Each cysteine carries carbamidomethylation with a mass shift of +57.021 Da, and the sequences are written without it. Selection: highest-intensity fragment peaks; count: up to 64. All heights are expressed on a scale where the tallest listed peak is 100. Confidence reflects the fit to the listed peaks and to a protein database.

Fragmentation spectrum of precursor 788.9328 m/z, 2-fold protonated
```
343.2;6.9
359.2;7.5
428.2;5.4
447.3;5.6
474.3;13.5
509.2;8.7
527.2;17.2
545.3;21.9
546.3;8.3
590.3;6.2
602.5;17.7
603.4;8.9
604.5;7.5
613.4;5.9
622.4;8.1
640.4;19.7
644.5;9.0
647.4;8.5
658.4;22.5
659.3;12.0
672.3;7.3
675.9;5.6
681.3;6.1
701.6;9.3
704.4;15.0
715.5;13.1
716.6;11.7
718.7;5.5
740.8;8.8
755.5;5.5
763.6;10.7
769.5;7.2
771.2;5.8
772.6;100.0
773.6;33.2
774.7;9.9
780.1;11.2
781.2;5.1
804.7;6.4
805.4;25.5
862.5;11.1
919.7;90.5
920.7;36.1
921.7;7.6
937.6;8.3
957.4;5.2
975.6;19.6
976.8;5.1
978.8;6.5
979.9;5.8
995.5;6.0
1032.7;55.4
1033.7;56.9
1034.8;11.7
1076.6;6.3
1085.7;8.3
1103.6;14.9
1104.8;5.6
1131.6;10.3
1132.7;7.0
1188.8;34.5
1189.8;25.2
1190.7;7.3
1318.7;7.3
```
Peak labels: y4 (474.3); y5 +Q (602.5); y6 +I (715.5); y7 +G (772.6); y8 +F (919.7); y9 +I (1032.7); y10 +V (1131.6); y11 +G (1188.8); y12^2 +V (644.5); b6 (545.3); b7 +I (658.4); b8 +F (805.4); b9 +G (862.5); b10 +I (975.6); b11 +Q (1103.6); y7-NH3 (755.5); b5-H2O (428.2); b6-H2O (527.2); b7-H2O (640.4); b11-H2O (1085.7); precursor-H2O^2 (780.1); b6 13C (546.3); y5 13C (603.4); b7 13C (659.3); y7 13C (773.6); y8 13C (920.7); b10 13C (976.8); b11 13C (1104.8); y10 13C (1132.7); y11 13C (1189.8)
ID: SDSVGVIFGIQDVLK - very high
PTMs: none; Formula: C71H117N17O23; Calculated monoisotopic mass: 1575.8508 Da; Backbone bonds with an ion: 9 of 14; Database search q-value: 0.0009; Protein: Uncharacterized protein (ACA1_164740, L8GSP2); Residues: 215-229; Taxon: Acanthamoeba castellanii

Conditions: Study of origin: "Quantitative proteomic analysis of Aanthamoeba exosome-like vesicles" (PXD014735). The sample derives from Acanthamoeba castellanii. Sample details: strain: ATCC 30010; material: extracellular vesicles from culture supernatant; medium: PYG medium (proteose peptone yeast extract glucose); extract: exosome-like vesicle protein, trypsin digest, desalted. Enzyme: trypsin. Acquisition details: instrument LTQ Orbitrap, fragmentation CID. Fragment m/z values are accurate only to about 0.5.